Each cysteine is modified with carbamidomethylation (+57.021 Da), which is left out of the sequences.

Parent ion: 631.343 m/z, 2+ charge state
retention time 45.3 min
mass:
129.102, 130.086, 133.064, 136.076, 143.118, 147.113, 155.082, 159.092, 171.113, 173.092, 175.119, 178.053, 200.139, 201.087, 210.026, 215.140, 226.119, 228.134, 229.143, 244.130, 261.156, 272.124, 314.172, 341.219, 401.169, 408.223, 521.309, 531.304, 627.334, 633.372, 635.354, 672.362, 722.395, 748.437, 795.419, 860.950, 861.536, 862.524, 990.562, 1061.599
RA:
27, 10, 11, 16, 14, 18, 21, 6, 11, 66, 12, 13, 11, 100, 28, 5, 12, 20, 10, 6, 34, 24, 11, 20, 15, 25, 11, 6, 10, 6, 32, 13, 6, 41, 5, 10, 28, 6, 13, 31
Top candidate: AEAELLNLFNK, probability 0.99
Molecular formula: C57H92N14O18 | Bonds covered: 9 of 10 | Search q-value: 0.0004 | From protein: Uncharacterized protein (DDB_G0286381, Q54LW2) | Protein positions: 260-270 | Organism: Dictyostelium discoideum | Neutral mass: 1260.671 Da | Order not fixed by the main ion series: A1-E2
Peak identities: y(1)-H2O+ at 129.102, y(1)-NH3+ at 130.086, y(1)+ at 147.113, a(2)+ at 173.092, int LN-CO at 200.139, b(2)+ at 201.087, int LN at 228.134, a(3)+ at 244.130, y(2)+ at 261.156, b(3)+ at 272.124, int AEL at 314.172, int LLN at 341.219, b(4)+ at 401.169, y(3)+ at 408.223, y(4)+ at 521.309, y(9)++ at 531.304, b(6)+ at 627.334, y(5)+ at 635.354, y(6)+ at 748.437, y(8)+ at 990.562, y(9)+ at 1061.599

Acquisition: The sample was taken from Dictyostelium discoideum. Sample details: strain: AX3; genotype: wild type; treatment: immunoprecipitation with anti-O-Ser-fucose antibody; extract: anti-FOS immunoprecipitate. Peptides were generated by digestion with trypsin. Precursors were fragmented using HCD; instrument: Q Exactive Plus.